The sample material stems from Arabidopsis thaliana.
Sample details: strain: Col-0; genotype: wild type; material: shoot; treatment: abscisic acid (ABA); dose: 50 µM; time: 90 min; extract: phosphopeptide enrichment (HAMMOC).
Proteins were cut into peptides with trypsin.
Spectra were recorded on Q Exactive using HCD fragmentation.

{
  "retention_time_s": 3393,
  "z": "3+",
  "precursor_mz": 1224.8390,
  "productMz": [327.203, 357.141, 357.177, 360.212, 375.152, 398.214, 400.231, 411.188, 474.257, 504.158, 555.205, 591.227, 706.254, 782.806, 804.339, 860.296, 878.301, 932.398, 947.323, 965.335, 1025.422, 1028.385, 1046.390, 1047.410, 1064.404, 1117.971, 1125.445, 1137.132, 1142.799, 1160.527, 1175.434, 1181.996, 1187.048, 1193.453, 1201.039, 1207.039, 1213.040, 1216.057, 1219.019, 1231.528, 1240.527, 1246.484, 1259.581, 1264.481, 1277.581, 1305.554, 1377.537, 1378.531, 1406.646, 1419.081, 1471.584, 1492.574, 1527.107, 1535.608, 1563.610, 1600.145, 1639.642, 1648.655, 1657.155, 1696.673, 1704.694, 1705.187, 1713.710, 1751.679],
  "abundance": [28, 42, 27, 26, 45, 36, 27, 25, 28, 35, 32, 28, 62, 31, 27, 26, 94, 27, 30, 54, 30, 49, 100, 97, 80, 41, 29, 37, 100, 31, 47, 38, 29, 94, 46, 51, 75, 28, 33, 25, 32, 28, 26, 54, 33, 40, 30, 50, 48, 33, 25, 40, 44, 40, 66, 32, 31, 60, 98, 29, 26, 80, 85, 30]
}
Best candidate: SASESEDGDSVEANNASEDGDTVEDKNTSEENIVE
Est. probability: 99%
PTMs: none; Formula: C142H222N40O74; Monoisotopic mass: 3671.4838 Da; Bond coverage: 17 of 34; Precursor neutral mass: 3671.495 Da; Residues whose order the peaks leave open: S1-E4, S5-E6, G8-D9, S17-V23, D25-E30, V34-E35
Labelled peaks: 327.20 = internal-NIV; 357.14 = b4-H2O; 357.18 = internal-ENI; 360.21 = y3; 375.15 = b4; 474.26 = y4; 591.23 = b6; 706.25 = b7; 860.30 = b9-H2O; 878.30 = b9; 947.32 = b10-H2O; 965.34 = b10; 1046.39 = b11-H2O; 1064.40 = b11; 1175.43 = b12-H2O; 1193.45 = b12; 1231.53 = y23-H2O^2; 1240.53 = y23^2; 1246.48 = b13-H2O; 1259.58 = y11-H2O; 1264.48 = b13; 1277.58 = y11; 1378.53 = b14; 1406.65 = y12; 1492.57 = b15; 1527.11 = b30-NH3^2; 1535.61 = b30^2; 1563.61 = b16; 1600.15 = b31^2; 1648.66 = b32-NH3^2; 1657.16 = b32^2; 1704.69 = b33-H2O^2; 1705.19 = b33-NH3^2; 1713.71 = b33^2